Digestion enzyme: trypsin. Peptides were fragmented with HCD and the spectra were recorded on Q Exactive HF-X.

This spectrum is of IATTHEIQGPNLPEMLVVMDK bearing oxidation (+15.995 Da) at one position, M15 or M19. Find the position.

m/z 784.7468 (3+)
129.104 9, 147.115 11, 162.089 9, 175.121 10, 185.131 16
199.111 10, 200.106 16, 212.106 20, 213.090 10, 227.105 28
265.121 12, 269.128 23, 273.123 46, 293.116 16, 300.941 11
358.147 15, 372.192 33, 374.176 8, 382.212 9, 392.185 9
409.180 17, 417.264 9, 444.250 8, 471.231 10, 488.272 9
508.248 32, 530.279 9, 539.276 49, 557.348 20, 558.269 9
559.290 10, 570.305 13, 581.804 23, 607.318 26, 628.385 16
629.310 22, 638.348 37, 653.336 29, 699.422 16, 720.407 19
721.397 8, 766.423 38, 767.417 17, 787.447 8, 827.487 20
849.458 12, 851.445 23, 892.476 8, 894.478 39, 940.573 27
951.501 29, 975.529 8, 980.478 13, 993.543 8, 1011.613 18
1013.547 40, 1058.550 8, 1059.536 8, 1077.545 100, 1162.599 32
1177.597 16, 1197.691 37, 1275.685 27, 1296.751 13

Localization to M19 is in line with y4 at 508.248, y5 at 607.318 and y6 at 720.407; localization to M15 is not. The modification is located at M19, i.e. IATTHEIQGPNLPEMLVVM[Oxidation]DK.

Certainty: very high
Labelled peaks: 1077.545 -> y9 | 539.276 -> y9^2 | 1013.547 -> y9-64 | 894.478 -> b8 | 766.423 -> b7 | 638.348 -> b12^2 | 508.248 -> y4 | 1162.599 -> b11 | 951.501 -> b9 | 653.336 -> b6 | 227.105 -> PE internal | 1275.685 -> b12 | 607.318 -> y5 | 269.128 -> GPN internal | 851.445 -> y7 | 581.804 -> b11^2 | 212.106 -> PN internal | 720.407 -> y6 | 409.180 -> y3 | 185.131 -> b2 | 358.147 -> PEM internal | 570.305 -> PEMLV internal | 147.115 -> y1 | 199.111 -> PE-28 internal | 471.231 -> LPEM internal | 129.104 -> y1-18 | 382.212 -> GPNL internal | 374.176 -> EML internal | 444.250 -> y4-64 | 1059.536 -> y9-18 | 787.447 -> y7-64